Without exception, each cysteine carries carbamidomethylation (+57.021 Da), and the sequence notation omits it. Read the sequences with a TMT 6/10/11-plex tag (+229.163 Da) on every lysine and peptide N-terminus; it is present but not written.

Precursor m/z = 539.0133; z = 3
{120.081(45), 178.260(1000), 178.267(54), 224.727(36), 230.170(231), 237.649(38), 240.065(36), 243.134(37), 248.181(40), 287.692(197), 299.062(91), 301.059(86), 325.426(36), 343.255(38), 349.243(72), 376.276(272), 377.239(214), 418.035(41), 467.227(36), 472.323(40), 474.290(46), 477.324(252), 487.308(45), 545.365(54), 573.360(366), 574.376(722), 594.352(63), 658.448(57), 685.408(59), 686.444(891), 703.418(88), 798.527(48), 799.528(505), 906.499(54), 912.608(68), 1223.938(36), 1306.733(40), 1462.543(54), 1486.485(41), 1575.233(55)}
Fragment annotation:
376.276: y_1 +K
477.324: y_2 +T
574.376: y_3 +P
287.692: y_3++
703.418: y_4 +E
377.239: b_1 +F
474.290: b_2 +P
573.360: b_3 +V
686.444: b_4 +L
799.528: b_5 +I
912.608: b_6 +L
685.408: y_4-H2O
349.243: a_1
545.365: a_3
658.448: a_4
243.134: LE internal
120.081: Imm-F
230.170: intact tag
Peptide call: FPVLILEPTK
Match confidence: 99%
Calculated mass: 1614.0162 Da
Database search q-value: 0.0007
From protein: mitogen-activated protein kinase kinase kinase (Map3k5, A0A8C2LRT3)
Location: 563-572
Organism: Cricetulus griseus
Observed mass: 1614.018 Da
Order not shown by the fragments: none

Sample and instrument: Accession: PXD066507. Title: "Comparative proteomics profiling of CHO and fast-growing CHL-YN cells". Taxon: Cricetulus griseus. Experimental condition: tmt channels: CHO-K1-IgG cells, CHL-YN-IgG cells, lung tissue (triplicates); fraction: 23. Peptides were generated by digestion with trypsin. Which instrument and fragmentation? Orbitrap Fusion Lumos and HCD.